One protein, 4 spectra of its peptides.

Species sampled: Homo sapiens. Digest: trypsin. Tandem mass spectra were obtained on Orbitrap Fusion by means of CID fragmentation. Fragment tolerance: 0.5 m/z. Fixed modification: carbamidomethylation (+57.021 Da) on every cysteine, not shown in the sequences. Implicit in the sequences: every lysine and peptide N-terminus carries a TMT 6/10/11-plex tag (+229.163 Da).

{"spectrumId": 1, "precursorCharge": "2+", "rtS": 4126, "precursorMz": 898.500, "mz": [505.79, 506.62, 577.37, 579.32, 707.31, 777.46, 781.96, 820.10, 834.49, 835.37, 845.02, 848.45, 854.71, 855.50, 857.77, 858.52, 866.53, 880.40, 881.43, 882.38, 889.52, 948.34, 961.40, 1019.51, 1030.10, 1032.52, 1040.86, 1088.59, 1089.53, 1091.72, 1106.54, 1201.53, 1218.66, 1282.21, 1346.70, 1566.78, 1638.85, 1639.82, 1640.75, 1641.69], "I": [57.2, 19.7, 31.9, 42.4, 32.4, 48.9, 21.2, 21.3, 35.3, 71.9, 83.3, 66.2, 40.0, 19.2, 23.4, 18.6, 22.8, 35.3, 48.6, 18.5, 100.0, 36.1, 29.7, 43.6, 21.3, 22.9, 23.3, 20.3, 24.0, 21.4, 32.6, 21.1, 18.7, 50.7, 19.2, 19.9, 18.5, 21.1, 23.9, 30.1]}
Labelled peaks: y3 577.37 | y5 777.46 | y6 848.45 | y9 1218.66 | y10 1346.70 | b4 707.31 | b5 835.37 | b6 948.34 | b7 1019.51 | b8 1106.54 | b8-H2O 1088.59 | y8 or b8-NH3 1089.53 | b9-H2O or y9-NH3 1201.53 | parent-H2O++ 889.52
First choice: GYQEQIASLNSK (secure)

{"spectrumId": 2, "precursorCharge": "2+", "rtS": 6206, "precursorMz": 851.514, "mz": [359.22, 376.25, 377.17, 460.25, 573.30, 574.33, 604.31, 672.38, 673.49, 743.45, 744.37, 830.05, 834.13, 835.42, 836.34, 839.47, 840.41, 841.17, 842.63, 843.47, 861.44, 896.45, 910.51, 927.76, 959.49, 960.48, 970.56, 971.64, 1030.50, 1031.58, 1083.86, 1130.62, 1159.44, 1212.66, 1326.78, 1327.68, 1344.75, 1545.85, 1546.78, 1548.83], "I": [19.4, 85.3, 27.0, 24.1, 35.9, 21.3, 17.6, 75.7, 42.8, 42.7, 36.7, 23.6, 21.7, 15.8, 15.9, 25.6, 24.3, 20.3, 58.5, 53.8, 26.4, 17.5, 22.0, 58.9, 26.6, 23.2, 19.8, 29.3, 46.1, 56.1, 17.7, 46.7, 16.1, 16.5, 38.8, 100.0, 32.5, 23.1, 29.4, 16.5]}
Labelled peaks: y1 376.25 | y3 604.31 | y6 959.49 | y7 1030.50 | b1 359.22 | b2 460.25 | b3 573.30 | b4 672.38 | b5 743.45 | b7 970.56 | b10 1326.78 | parent-H2O++ 842.63 | y1 M+1 377.17 | b4 M+1 673.49
First choice: ETLVAVQQLDK (secure)

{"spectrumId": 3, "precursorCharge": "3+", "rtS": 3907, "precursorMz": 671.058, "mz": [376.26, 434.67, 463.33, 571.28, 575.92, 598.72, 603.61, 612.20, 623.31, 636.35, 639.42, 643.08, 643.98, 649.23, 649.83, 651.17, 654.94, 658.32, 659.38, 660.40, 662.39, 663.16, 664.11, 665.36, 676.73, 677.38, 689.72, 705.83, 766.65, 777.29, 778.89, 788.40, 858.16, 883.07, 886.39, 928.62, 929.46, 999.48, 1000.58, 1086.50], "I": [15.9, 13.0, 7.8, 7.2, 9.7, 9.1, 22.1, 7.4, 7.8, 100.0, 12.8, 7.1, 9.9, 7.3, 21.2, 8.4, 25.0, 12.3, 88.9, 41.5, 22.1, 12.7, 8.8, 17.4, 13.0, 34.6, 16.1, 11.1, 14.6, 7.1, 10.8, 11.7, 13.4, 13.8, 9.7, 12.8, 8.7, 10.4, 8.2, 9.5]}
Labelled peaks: y1 376.26 | y4 659.38 | y5 788.40 | y6++ 463.33 | b6 886.39 | b7 999.48 | b8 1086.50 | b9++ 612.20 | b10++ 676.73 | a4 658.32 | parent-H2O+++ 665.36 | y4 M+1 660.40 | b7 M+1 1000.58
First choice: SLQQTVLSHEPSVK (secure)

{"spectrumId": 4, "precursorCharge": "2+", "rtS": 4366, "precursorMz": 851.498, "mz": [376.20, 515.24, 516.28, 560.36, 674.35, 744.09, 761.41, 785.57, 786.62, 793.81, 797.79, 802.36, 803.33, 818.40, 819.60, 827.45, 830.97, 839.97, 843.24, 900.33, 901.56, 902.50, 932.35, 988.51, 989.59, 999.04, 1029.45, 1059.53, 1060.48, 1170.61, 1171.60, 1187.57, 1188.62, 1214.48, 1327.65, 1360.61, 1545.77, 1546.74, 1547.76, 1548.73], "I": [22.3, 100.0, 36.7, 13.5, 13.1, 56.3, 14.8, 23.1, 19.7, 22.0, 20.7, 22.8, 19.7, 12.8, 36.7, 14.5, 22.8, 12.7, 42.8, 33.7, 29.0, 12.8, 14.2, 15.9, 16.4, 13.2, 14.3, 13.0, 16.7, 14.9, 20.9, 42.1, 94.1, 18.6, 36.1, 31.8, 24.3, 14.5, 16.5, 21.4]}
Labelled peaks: y1 376.20 | y3 560.36 | y4 674.35 | y5 802.36 | y7 988.51 | y8 1059.53 | y9 1187.57 | b3 515.24 | b7 900.33 | y9-NH3 1170.61 | parent-NH3++ 843.24 | b3 M+1 516.28
First choice: IGDQASVQNALK (secure)

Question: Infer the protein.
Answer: Nesprin-1 (SYNE1, Q8NF91).